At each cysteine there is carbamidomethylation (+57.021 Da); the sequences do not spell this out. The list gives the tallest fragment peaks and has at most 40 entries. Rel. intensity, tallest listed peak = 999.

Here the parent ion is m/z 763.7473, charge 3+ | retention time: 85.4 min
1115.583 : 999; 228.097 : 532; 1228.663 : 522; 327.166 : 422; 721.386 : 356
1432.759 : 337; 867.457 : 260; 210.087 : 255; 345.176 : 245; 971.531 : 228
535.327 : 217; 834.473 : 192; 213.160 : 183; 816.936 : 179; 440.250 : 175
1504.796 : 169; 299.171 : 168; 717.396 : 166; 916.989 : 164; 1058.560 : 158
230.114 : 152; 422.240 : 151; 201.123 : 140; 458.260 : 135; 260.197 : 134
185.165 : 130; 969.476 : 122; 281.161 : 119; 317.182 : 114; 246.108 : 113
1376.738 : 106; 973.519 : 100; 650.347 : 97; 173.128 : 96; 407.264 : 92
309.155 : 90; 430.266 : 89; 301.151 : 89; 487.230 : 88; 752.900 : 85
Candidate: GSTVLVTGAAGFIGSHIADQFLK
Confidence: 99%
PTMs: none | Calculated mass: 2288.2165 Da | Error: +1.6 ppm | Explained intensity: 73% | Bonds covered: 14 of 22 | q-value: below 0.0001 | From protein: NAD-dependent epimerase/dehydratase domain-containing protein (SMACR_01192, A0A8S8ZX37) | Position in protein: 14-36 | Observed mass: 2288.220 Da | Residues the ladder does not order: G1-T3, V6-A10, G11-F12, L22-K23
What each peak is: y2 260.197 | y3 407.264 | y4 535.327 | y5 650.347 | y6 721.386 | y7 834.473 | y8 971.531 | y9 1058.560 | y10 1115.583 | y11 1228.663 | y13 1432.759 | b3 246.108 | b4 345.176 | b5 458.260 | b3-H2O 228.097 | b4-H2O 327.166 | b5-H2O 440.250 | a4 317.182 | a5 430.266 | int. TV-CO 173.128 | int. VL-CO 185.165 | int. TV 201.123 | int. VL 213.160 | int. TGA 230.114 | int. TGAA 301.151

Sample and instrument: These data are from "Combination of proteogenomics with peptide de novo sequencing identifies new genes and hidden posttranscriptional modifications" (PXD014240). Taxonomy: Sordaria macrospora. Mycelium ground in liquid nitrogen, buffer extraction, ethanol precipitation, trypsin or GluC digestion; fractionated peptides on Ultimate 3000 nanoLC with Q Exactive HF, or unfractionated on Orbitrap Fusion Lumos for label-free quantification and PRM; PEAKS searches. Enzyme: trypsin.